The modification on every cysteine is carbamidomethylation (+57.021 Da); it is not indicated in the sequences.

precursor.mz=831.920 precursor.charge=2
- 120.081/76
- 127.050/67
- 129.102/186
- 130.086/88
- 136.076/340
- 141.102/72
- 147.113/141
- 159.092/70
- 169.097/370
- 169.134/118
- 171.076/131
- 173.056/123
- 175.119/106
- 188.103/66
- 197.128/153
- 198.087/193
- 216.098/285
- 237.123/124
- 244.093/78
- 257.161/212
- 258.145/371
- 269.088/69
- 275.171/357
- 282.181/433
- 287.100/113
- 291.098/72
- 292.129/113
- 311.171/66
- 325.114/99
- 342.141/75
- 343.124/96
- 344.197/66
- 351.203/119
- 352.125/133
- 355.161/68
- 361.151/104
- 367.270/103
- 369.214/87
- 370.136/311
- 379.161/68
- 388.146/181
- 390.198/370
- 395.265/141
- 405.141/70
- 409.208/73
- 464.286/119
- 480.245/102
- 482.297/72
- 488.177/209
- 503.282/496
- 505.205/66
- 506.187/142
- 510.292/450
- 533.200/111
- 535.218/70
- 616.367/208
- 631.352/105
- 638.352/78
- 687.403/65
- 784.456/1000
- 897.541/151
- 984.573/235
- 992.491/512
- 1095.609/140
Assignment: GDNTYQSLPAILDQK (very high, 99%)
Elemental formula: C72H115N19O26
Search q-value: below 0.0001
Organism: Staphylococcus aureus
Residues whose order the peaks leave open: G1-D2, Y5-Q6
Fragment annotation: y7 at 784.46; y4 at 503.28; int. PAILD at 510.29; int. LPA at 282.18; y2-NH3 at 258.15; int. PA at 169.10; y3 at 390.20; y2 at 275.17; Imm-Y at 136.08; b4-H2O at 370.14; int. NT at 216.10; y9 at 984.57; y2-H2O at 257.16; y5 at 616.37; int. NT-H2O at 198.09; y1-H2O at 129.10; b4 at 388.15; y8 at 897.54; y1 at 147.11; int. LPAI at 395.27; y10-NH3 at 1095.61; b2 at 173.06; b3 at 287.10; int. YQ at 292.13; b5-H2O at 533.20; int. NTY-H2O at 361.15; y1-NH3 at 130.09; int. SLPA at 369.21; y11^2 at 638.35; int. DQ at 244.09; int. PA-CO at 141.10; b3-H2O at 269.09; int. NTY at 379.16; int. NT-CO at 188.10; y6 at 687.40

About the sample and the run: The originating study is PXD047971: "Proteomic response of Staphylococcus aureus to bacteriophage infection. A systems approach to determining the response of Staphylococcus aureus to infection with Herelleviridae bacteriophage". Source organism: Staphylococcus aureus. Recorded for this sample: strain: SA191REV (sequence type 239); material: cells; medium: LB. Protease for the digest: trypsin. Acquired on Q Exactive HF.